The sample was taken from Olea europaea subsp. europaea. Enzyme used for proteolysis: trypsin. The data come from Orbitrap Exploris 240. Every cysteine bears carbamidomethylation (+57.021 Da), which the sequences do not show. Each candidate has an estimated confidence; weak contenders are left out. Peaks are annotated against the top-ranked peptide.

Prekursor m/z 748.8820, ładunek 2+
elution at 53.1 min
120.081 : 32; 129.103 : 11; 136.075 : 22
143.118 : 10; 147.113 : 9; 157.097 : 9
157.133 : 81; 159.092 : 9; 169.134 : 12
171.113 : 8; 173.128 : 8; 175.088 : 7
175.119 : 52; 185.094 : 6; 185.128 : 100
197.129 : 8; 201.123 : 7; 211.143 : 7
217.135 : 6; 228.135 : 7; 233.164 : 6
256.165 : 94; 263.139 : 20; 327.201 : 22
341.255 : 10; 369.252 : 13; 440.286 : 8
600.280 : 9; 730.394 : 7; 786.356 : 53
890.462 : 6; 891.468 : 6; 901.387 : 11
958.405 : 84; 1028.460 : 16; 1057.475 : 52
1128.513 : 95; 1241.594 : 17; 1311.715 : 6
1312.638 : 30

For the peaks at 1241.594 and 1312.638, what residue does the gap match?
Observed 71.044, residue mass 71.037, matched to alanine (A).

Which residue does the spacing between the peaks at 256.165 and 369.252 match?
Here the gap is 113.087, a match for leucine or isoleucine (L/I) with its residue mass of 113.084.

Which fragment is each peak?
175.119: y1 +R, 600.280: y4 +YFD, 786.356: y5 +W, 901.387: y6 +D, 958.405: y7 +G, 1057.475: y8 +V, 1128.513: y9 +A, 1241.594: y10 +I, 1312.638: y11 +A, 185.128: b2 +AI, 256.165: b3 +A, 369.252: b4 +I, 440.286: b5 +A, 157.133: a2, 341.255: a4, 129.103: internal-VG-CO, 143.118: internal-AV-CO, 157.097: internal-VG, 171.113: internal-AV, 228.135: internal-AVG, 120.081: imm F, 136.075: imm Y, 159.092: imm W

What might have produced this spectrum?
AIAIAVGDWYFDR (99%)

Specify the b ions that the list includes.
b2, b3, b4 and b5.

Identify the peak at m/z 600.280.
m/z 600.280 is assigned as y4, that is, the last 4 residues (YFDR), charge 1+.

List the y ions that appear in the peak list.
y1, y4, y5, y6, y7, y8, y9, y10 and y11.